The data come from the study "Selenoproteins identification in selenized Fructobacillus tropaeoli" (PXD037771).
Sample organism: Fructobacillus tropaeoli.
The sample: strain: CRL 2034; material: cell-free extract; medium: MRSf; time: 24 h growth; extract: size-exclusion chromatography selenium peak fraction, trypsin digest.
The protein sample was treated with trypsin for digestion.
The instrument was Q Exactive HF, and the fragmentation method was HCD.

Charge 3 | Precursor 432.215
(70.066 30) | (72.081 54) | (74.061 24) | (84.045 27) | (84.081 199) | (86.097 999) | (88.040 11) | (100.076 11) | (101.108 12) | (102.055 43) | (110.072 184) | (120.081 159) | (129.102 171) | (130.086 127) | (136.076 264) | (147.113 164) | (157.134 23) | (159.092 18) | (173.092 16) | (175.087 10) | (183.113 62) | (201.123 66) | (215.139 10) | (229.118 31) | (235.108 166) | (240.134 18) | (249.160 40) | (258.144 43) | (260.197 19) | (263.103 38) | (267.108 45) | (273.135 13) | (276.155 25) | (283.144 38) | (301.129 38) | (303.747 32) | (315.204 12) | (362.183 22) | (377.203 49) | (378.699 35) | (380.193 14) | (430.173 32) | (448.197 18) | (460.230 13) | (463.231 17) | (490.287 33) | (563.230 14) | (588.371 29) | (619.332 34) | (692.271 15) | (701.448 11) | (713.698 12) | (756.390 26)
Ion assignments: 147.113 -> y1 +K; 74.061 -> y1^2+; 276.155 -> y2 +E; 377.203 -> y3 +T; 490.287 -> y4 +I; 619.332 -> y5 +E; 756.390 -> y6 +H; 378.699 -> y6^2+; 460.230 -> y7^2+ +Y; 229.118 -> b2 +LD; 129.102 -> y1-18; 130.086 -> y1-17; 258.144 -> y2-18; 201.123 -> a2; 215.139 -> internal IT; 235.108 -> internal DF-28; 263.103 -> internal DF; 267.108 -> internal HE; 273.135 -> internal YH-28; 301.129 -> internal YH; 362.183 -> internal HEI-18; 380.193 -> internal HEI; 430.173 -> internal YHE; 448.197 -> internal FYH; 84.045 -> imm(E-18); 84.081 -> imm(K-17); 86.097 -> imm(L/I); 88.040 -> imm(D); 101.108 -> imm(K); 102.055 -> imm(E); 110.072 -> imm(H); 120.081 -> imm(F); 136.076 -> imm(Y)
Assignment: LDFYHEITEK
Confidence: very strong, 99%
Formula: C60H87N13O19
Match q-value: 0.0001
Observed mass: 1293.623 Da